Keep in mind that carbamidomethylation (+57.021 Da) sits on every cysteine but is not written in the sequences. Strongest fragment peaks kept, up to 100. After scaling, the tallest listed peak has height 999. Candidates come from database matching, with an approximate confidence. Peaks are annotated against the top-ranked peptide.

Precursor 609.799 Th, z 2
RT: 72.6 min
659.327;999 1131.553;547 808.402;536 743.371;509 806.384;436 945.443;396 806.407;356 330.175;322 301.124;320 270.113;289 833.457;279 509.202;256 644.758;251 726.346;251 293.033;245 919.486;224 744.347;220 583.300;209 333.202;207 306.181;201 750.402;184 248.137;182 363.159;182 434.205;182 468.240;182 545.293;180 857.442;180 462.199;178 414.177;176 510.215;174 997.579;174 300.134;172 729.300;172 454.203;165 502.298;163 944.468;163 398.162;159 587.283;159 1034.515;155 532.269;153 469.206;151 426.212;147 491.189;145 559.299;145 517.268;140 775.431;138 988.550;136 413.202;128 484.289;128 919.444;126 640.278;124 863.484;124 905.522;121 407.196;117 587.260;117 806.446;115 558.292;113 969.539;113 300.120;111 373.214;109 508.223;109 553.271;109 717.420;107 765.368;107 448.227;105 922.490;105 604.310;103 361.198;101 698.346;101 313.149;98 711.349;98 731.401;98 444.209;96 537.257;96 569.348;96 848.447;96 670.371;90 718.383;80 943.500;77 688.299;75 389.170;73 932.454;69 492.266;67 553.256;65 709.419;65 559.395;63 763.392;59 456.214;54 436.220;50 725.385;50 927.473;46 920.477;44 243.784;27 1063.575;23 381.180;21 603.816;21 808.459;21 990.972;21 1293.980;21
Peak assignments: 659.327 (y5); 1131.553 (y9); 806.407 (y6); 919.486 (y7); 545.293 (y4); 1034.515 (y8); 413.202 (b4); 300.120 (b3)
Top hit: SPDLFNCLPR
Posterior probability: 99%
PTMs: only the fixed ones; Molecular formula: C53H83N15O16S; Calculated mass: 1217.5863 Da; Matched intensity: 17%; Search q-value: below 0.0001; Protein: Nucleoporin nup184 (nup184, Q9P7M8); Protein positions: 881-890; Species: Schizosaccharomyces pombe; Observed mass: 1217.583 Da

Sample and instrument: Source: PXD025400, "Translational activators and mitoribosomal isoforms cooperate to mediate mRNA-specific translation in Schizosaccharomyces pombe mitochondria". Sample source (organism): Schizosaccharomyces pombe 927. Anti-cMyc immunoprecipitation from mitochondria (Mg2+), short SDS-PAGE migration, Coomassie staining, in-gel trypsin digestion; nanoElute C18 Aurora column 100 min gradient, timsTOF Pro PASEF DDA, m/z 100-1700. The protease used was trypsin. The experiment used timsTOF Pro as its mass spectrometer.